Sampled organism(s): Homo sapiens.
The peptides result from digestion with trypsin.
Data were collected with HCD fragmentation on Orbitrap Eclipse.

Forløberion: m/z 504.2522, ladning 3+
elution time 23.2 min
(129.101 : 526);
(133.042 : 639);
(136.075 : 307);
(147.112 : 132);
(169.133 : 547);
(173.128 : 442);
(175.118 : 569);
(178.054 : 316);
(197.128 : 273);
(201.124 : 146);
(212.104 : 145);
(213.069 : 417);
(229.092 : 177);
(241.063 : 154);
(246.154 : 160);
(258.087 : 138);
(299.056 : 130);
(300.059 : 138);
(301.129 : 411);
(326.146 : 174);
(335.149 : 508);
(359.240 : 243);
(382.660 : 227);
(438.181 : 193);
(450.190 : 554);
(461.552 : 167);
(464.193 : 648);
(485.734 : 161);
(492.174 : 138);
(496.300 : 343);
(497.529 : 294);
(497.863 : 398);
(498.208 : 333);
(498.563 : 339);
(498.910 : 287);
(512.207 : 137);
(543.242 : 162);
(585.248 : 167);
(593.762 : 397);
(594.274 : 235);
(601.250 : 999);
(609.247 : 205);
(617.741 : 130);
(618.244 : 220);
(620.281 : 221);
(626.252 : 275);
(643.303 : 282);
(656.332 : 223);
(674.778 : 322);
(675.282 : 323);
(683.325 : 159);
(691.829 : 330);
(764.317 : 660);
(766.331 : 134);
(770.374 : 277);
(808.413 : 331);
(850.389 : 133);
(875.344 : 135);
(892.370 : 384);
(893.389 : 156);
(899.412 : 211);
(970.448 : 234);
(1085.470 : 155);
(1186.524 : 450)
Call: KPVTDAENC[Carbamidomethyl]HLAR
Est. probability: 0.99
Modifications: carbamidomethylation on C9
Error: -0.7 ppm
Share of listed intensity explained: 28%
Bonds covered: 12 of 12
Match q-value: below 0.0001
Protein match: Serotransferrin (TF, Q29443)
Labelled peaks:
y1+: 175.118
y2+: 246.154
y3+: 359.240
y4+: 496.300
y5+: 656.332
y6+: 770.374
y7+: 899.412
y8+: 970.448
y8++: 485.734
y9+: 1085.470
y9++: 543.242
y10+: 1186.524
y10++: 593.762
y11++: 643.303
y12++: 691.829
y12+++: 461.552
y10-NH3++: 585.248
y12-NH3++: 683.325
imm. C(cam): 133.042
Probable co-eluting peptide: C[Carbamidomethyl]PNNMQYHEC[Carbamidomethyl]R/3 at m/z 503.53, with y2+ 335.149, y3+ 464.193, y4+ 601.250, y5+ 764.317, y6+ 892.370